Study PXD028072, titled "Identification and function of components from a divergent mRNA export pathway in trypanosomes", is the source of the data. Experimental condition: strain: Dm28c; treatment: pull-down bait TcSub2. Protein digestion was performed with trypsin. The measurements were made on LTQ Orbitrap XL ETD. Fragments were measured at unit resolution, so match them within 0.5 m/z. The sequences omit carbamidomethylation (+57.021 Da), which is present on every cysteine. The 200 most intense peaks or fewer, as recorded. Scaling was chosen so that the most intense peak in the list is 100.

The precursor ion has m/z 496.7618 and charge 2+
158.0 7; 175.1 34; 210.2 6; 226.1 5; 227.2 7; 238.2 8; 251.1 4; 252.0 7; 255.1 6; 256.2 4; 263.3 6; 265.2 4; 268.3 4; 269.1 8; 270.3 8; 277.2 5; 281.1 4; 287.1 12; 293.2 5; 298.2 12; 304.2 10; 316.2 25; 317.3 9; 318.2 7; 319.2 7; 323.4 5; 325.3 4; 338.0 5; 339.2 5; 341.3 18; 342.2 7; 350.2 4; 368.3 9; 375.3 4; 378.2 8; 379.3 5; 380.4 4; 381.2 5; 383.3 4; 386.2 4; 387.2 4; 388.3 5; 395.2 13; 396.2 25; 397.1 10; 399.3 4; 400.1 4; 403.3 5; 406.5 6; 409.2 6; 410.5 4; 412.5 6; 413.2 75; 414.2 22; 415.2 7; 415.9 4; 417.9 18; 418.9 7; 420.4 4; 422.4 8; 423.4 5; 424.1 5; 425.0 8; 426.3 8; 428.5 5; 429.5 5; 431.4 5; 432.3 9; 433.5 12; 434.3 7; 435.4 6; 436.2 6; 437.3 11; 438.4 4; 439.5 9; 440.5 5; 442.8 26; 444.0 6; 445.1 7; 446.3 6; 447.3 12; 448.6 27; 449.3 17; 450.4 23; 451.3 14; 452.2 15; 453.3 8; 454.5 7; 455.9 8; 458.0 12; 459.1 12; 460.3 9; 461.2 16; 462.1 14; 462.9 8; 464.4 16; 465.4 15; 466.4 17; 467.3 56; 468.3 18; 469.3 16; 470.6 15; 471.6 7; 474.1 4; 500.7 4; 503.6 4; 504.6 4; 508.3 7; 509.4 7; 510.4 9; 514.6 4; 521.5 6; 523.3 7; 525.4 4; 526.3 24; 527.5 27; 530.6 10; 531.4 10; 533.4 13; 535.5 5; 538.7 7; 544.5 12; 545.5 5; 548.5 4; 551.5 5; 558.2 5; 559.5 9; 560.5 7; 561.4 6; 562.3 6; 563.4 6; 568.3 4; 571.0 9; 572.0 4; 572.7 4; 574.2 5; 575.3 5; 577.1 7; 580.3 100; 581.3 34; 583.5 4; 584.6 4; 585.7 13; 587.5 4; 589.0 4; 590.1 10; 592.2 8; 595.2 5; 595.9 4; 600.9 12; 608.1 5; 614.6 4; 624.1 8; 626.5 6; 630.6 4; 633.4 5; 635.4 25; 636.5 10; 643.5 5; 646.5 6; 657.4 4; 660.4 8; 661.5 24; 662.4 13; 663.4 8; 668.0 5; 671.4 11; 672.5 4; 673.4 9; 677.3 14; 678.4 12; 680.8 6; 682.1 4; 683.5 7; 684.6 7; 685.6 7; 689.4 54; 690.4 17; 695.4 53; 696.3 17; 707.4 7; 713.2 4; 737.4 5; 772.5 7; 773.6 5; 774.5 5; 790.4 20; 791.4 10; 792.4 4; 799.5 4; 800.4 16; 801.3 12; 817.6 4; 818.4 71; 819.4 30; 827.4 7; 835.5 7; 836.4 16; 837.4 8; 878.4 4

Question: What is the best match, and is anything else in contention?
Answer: [Formyl]-LRDLYER 0.90

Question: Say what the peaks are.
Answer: 175.1 (y1), 304.2 (y2), 467.3 (y3), 580.3 (y4), 695.4 (y5), 298.2 (b2), 413.2 (b3), 526.3 (b4), 689.4 (b5), 818.4 (b6), 562.3 (y4-18), 677.3 (y5-18), 281.1 (b2-17), 395.2 (b3-18), 396.2 (b3-17), 508.3 (b4-18), 800.4 (b6-18), 414.2 (b3 isotope), 468.3 (y3 isotope), 581.3 (y4 isotope), 690.4 (b5 isotope), 696.3 (y5 isotope), 819.4 (b6 isotope)